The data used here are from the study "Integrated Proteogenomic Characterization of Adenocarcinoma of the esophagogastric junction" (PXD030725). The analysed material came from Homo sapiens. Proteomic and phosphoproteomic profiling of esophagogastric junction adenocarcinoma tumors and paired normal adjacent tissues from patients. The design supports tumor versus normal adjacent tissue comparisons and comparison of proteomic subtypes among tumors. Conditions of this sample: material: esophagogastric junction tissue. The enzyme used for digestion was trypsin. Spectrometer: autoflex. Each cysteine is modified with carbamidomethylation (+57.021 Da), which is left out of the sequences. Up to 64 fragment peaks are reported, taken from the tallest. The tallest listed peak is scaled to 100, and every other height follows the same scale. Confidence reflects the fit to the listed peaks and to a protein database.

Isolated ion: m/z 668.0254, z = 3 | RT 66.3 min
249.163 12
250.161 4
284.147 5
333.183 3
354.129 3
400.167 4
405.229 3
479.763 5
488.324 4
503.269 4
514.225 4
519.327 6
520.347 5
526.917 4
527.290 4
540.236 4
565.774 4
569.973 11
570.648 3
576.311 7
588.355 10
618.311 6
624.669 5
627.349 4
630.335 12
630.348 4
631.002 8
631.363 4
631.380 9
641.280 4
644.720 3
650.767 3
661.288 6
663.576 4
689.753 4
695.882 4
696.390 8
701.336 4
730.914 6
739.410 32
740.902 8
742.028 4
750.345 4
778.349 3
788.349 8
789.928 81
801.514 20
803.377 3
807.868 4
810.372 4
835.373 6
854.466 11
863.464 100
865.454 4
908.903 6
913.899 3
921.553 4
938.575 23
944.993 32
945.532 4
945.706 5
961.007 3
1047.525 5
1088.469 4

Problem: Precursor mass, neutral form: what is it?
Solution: The m/z less the proton mass (1.00728), all multiplied by 3, is 2001.054 Da.

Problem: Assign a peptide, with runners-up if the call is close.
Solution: LYFTSESHVHSLLSILR
Match confidence: 99%

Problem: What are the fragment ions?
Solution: y4 at 488.324, y7 at 801.514, y8 at 938.575, y9++ at 519.327, y11++ at 631.380, y12++ at 695.882, y13++ at 739.410, y14++ at 789.928, y15++ at 863.464, y16++ at 944.993, y16+++ at 630.335, b12++ at 701.336, y8-NH3 at 921.553, y15-H2O++ at 854.466, b7-H2O at 810.372, a2 at 249.163